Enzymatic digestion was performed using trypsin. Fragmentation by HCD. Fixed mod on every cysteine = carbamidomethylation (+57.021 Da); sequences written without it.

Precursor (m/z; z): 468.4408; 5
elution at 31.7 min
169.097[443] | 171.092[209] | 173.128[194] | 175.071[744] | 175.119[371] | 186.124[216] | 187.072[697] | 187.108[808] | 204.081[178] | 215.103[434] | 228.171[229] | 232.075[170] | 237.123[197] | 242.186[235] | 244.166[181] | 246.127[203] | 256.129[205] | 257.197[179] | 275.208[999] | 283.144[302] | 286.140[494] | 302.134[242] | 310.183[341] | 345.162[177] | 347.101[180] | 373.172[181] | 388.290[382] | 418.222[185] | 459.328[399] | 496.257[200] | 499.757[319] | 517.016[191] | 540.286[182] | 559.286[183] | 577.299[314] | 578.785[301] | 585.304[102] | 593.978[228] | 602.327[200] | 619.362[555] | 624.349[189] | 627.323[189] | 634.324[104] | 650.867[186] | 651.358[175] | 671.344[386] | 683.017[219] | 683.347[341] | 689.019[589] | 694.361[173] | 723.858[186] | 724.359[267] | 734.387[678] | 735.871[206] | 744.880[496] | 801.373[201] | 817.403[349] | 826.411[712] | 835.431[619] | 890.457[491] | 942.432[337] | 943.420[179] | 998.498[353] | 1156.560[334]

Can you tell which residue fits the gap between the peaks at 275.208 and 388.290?
The interval measures 113.082 and matches leucine or isoleucine (L/I), residue mass 113.084.

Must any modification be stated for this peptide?
Nope.

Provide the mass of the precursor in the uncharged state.
(m/z − 1.00728) × 5 = 2337.168 Da.

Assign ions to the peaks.
169.097 = int. SV-18; 175.071 = b2; 186.124 = int. GK; 187.072 = int. DA; 187.108 = int. SV; 204.081 = int. CA-28; 215.103 = int. VD; 228.171 = int. VK; 232.075 = int. CA; 242.186 = int. IK; 256.129 = b3-18; 257.197 = y2-18; 275.208 = y2; 286.140 = int. VDA; 302.134 = int. SVD; 310.183 = y5^2; 345.162 = int. CAI; 347.101 = int. DCA; 373.172 = int. SVDA; 388.290 = y3; 418.222 = y7^2; 459.328 = y4; 496.257 = int. KYFG; 499.757 = y8^2; 578.785 = y10^2; 585.304 = precursor^4; 593.978 = y15^3; 602.327 = y5-17; 619.362 = y5; 634.324 = y11-17^2; 671.344 = y12^2; 689.019 = y18^3; 734.387 = y6; 735.871 = y13-18^2; 744.880 = y13^2; 817.403 = y14-18^2; 826.411 = y14^2; 835.431 = y7; 890.457 = y15^2; 998.498 = y8; 1156.560 = y10

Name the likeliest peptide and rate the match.
1. SSVDAVKYFGKGTYTDCAIKK | 99%

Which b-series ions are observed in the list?
b2.

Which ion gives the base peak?
The peak at m/z 275.208 belongs to y2, i.e. the last 2 residues (KK), charge 1+.

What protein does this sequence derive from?
Collagen alpha-1(VI) chain (COL6A1, P12109), residues 115 to 135.

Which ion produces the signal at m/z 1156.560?
Peak m/z 1156.560 -> y10: the last 10 residues (GTYTDCAIKK), charge 1+.